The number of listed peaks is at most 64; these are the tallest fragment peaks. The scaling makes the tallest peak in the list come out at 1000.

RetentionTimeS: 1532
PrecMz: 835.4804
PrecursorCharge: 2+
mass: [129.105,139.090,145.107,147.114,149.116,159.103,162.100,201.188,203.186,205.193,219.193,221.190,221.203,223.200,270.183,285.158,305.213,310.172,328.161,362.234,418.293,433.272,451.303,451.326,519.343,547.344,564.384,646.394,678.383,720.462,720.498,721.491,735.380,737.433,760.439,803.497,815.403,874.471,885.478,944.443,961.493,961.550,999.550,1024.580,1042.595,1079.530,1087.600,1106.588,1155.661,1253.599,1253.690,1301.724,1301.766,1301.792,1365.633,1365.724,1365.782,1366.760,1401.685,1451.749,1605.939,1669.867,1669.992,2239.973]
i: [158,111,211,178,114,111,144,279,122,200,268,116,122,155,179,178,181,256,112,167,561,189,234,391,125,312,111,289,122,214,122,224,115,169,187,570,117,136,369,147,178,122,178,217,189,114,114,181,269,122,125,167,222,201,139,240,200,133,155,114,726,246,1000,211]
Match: (+304.21)-LEVNM(+15.99)QALK(+304.21) (confidence 90%)
Monoisotopic mass: 1668.9694 Da
Precursor error: -13.9 ppm
Backbone bonds with an ion: 6 of 8
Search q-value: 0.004
Protein match: Myosin heavy chain 11 (MYH11, A0ABI7XLU1)
Position in protein: 1572-1580
Precursor neutral mass: 1668.946 Da
Identified fragments:
y1 +K(+304.21) 451.326
y6 1024.580
b1 +(+304.21)-L 418.293
b2 +E 547.344
b4 +VN 760.439
b7 +M(+15.99)QA 1106.588
b7-CH4SO 1042.595
a2 519.343
precursor-CH4SO++ 803.497
precursor 1669.992
whole tag 305.213

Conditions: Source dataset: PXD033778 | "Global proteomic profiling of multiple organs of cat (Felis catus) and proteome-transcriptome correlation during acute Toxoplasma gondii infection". Sample from Felis catus. The sample: time: 7 days post-infection. The enzyme used for digestion was trypsin. What were the spectra measured on? TripleTOF 5600.